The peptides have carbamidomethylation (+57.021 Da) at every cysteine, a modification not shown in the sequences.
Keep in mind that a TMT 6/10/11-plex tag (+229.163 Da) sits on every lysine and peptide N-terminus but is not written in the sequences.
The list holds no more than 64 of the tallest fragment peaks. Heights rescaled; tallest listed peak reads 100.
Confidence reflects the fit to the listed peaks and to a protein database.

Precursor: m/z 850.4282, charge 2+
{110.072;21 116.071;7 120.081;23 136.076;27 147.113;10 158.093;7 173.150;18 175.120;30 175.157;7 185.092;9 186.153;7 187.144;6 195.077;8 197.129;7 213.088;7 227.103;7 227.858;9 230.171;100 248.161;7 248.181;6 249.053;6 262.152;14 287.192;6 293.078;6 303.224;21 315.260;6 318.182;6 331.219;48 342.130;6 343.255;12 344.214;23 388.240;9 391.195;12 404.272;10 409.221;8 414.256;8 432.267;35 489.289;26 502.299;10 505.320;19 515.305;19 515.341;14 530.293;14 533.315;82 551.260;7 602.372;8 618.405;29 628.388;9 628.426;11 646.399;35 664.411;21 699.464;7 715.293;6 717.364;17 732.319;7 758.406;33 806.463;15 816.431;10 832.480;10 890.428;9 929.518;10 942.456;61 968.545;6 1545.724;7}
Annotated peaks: whole tag at 230.171 | y8 at 942.456 | b4 at 758.406 | y1 at 175.120 | b1 at 344.214 | y2 at 262.152 | b2 at 530.293 | y3 at 391.195 | a2 at 502.299 | y6 at 732.319 | y1-NH3 at 158.093 | y6-NH3 at 715.293 | b6 at 968.545 | internal-PED at 342.130
First choice: NWIDPLPEDESR (secure, 99%)
Modified residues: only the fixed ones | Precursor error: +0.1 ppm | Bonds covered: 7 of 11 | Source protein: ATP-dependent RNA helicase DHX8 (pea, A1Z9L3) | Species: Drosophila melanogaster | Precursor neutral mass: 1698.842 Da

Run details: organism=Drosophila melanogaster. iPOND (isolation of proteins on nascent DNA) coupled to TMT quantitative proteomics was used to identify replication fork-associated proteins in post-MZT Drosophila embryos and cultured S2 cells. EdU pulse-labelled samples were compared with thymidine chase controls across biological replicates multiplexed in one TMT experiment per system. Conditions of this sample: extract: iPOND streptavidin pull-down of EdU-labelled nascent chromatin; multiplexed conditions: EdU pulse and thymidine chase replicates. The sample was digested using trypsin. Fragment ions were generated by HCD.